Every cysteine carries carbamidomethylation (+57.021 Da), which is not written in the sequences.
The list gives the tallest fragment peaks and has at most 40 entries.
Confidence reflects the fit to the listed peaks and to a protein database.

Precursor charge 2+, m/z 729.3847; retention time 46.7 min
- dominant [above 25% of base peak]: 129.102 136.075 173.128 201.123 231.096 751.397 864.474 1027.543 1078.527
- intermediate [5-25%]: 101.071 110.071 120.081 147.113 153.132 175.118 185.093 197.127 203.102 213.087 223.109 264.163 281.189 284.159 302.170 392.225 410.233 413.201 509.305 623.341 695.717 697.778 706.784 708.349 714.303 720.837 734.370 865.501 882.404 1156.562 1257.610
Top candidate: SLTEYLQNVEQK[Label:13C(6)] [secure, 99%]
PTMs: a heavy SILAC label on K12; Elemental formula: C57[13C]6H102N16O23; Mass error: +3.0 ppm; Intensity explained: 61%; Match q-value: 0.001; From protein: Kinesin-1 heavy chain (Kif5b, Q61768); Organism: Mus musculus; Neutral mass: 1456.755 Da; Order not shown by the fragments: S1-L2
Fragment annotation: [(101.071, "immonium Q"), (136.075, "immonium Y"), (153.132, "y1"), (173.128, "a2"), (201.123, "b2"), (203.102, "int(TE-28)"), (213.087, "int(TE-18)"), (231.096, "int(TE)"), (264.163, "y2-17"), (281.189, "y2"), (284.159, "b3-18"), (302.170, "b3"), (392.225, "y3-18"), (410.233, "y3"), (413.201, "b4-18"), (509.305, "y4"), (623.341, "y5"), (734.370, "y6-17"), (751.397, "y6"), (864.474, "y7"), (1027.543, "y8"), (1257.610, "y10")]

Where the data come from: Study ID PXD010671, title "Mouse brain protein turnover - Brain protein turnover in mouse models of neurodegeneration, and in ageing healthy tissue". Derived from Mus musculus. Sample conditions: medium: heavy lysine (13C6-lysine) diet. Protein cleavage by trypsin. Instrument = Q Exactive; fragmentation = HCD.